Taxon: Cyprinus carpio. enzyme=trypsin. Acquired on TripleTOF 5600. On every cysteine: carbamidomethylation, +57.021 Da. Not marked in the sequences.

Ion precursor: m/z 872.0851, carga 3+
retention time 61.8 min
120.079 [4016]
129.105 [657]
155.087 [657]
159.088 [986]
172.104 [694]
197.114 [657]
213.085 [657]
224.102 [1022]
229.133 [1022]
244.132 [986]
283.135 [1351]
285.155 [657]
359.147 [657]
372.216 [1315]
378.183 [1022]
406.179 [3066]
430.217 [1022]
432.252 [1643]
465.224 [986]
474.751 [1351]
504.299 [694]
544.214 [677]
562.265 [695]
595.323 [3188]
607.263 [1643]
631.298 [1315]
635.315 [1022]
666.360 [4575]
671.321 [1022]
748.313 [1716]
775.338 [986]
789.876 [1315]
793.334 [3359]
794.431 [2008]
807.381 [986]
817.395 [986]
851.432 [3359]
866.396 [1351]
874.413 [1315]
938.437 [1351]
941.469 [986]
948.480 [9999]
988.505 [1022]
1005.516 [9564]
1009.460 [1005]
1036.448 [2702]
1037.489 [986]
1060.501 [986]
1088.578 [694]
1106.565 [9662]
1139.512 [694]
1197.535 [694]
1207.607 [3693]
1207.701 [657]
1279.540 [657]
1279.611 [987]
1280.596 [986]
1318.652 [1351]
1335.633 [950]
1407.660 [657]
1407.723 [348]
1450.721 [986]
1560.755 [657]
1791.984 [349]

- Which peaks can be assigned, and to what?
    432.252 y4
  595.323 y5
  666.360 y6
  794.431 y7
  851.432 y8
  948.480 y9
  474.751 y9++
  1005.516 y10
  1106.565 y11
  1207.607 y12
  1450.721 y14
  406.179 b3
  607.263 b5
  793.334 b6
  1036.448 b8
  1407.660 b11
  988.505 y10-NH3
  1318.652 y13-NH3
  1560.755 y15-H2O
  775.338 b6-H2O
  631.298 b10-H2O++
  378.183 a3
  866.396 precursor-NH3+++
  244.132 KD internal
  120.079 imm F

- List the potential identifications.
  1. [Gln->pyro-Glu]-QFFSNWKDKDQTTGPGQAYSIGR [0.99]

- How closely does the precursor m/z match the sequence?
  Calculated m/z: 872.0822; error: +3.3 ppm.